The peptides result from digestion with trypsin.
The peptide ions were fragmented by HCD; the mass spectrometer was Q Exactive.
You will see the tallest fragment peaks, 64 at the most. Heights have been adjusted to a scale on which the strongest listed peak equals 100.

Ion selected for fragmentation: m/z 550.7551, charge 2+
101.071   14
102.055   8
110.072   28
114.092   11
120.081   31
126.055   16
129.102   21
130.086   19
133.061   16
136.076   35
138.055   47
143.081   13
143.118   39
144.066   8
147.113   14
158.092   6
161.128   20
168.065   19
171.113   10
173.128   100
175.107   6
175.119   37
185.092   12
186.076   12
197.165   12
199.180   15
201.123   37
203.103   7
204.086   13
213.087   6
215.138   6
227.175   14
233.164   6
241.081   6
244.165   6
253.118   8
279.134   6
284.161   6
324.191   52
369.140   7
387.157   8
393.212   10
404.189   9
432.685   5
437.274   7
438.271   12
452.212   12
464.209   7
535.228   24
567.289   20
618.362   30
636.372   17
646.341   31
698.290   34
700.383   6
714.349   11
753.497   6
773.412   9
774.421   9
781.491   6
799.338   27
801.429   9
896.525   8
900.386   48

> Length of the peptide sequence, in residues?
The peptide is 9 residues long.

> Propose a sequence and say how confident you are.
SLTTYMNDR (99%)

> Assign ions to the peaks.
175.119	y(1)
404.189	y(3)
535.228	y(4)
698.290	y(5)
799.338	y(6)
900.386	y(7)
201.123	b(2)
158.092	y(1)-17
387.157	y(3)-17
284.161	b(3)-18
173.128	a(2)
136.076	imm(Y)